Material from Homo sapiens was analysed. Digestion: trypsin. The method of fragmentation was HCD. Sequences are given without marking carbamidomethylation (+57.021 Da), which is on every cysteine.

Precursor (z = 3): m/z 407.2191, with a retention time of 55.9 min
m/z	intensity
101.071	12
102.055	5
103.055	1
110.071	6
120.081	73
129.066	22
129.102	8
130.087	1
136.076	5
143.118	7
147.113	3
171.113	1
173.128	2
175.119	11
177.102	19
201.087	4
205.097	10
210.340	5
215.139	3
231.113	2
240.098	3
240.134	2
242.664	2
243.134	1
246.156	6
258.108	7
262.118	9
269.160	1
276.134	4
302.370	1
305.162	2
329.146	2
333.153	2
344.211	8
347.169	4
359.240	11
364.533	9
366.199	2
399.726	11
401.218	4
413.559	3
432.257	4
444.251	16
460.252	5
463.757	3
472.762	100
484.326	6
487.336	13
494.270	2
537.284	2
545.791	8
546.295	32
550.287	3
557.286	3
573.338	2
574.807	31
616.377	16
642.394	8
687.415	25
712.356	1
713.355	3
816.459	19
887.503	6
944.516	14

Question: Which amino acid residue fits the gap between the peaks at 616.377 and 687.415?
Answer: The residue mass of alanine (A) is 71.037, which matches the gap of 71.038.

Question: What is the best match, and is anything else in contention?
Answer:
- AGFGAEAEKLAR (99%)

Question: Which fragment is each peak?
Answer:
a2 101.071
E immonium 102.055
F immonium 120.081
b2 129.066
y1 175.119
int GF-CO 177.102
int AE 201.087
int GF 205.097
int GAE-H2O 240.098
y2 246.156
int GAE 258.108
int GFG 262.118
b3 276.134
a4 305.162
int GAEA 329.146
b4 333.153
y6++ 344.211
y3 359.240
y10+++ 364.533
y7-H2O++ 399.726
precursor-H2O+++ 401.218
y8++ 444.251
y9-H2O++ 463.757
y9++ 472.762
y4 487.336
y10++ 546.295
y11++ 574.807
y5 616.377
y6 687.415
y7 816.459
y8 887.503
y9 944.516